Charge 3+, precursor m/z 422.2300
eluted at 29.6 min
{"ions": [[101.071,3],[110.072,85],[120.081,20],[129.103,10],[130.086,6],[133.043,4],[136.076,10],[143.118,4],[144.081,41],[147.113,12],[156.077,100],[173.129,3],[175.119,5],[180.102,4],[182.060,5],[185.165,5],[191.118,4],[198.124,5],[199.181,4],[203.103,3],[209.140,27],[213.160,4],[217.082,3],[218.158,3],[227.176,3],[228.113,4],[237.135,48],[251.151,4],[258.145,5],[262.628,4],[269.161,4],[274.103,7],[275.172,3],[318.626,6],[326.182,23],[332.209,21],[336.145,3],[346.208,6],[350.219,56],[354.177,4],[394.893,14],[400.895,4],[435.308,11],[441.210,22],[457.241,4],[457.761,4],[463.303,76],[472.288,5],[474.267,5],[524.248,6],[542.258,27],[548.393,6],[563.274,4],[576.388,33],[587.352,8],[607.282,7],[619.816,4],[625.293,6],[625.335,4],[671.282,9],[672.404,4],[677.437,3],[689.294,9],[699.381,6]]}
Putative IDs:
  HVIILM(ox)TDGLH (prob. 0.99)
Modified residues: oxidation on M6
Chemical formula: C56H93N15O16S
Calculated mass: 1263.6645 Da
Cleavages seen: 9 of 10
Protein's organism: Homo sapiens
Observed mass: 1263.668 Da
Residues the ladder does not order: H1-V2
Assigned peaks: 110.072 imm. H, 156.077 y1+, 185.165 internal-VI-CO, 199.181 internal-II-CO, 209.140 a2+, 213.160 internal-VI, 217.082 internal-TD, 227.176 internal-II, 237.135 b2+, 251.151 y2-H2O+, 262.628 y5-H2O++, 269.161 y2+, 274.103 internal-TDG, 326.182 y3+, 332.209 b3-H2O+, 336.145 y6-H2O++, 350.219 b3+, 400.895 precursor-CH4SO+++, 435.308 a4+, 441.210 y4+, 463.303 b4+, 524.248 y5-H2O+, 542.258 y5+, 548.393 a5+, 576.388 b5+, 625.293 y6-CH4SO+, 671.282 y6-H2O+, 689.294 y6+

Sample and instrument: Derived from Homo sapiens. Recorded for this sample: material: blood plasma. Fragmented by HCD.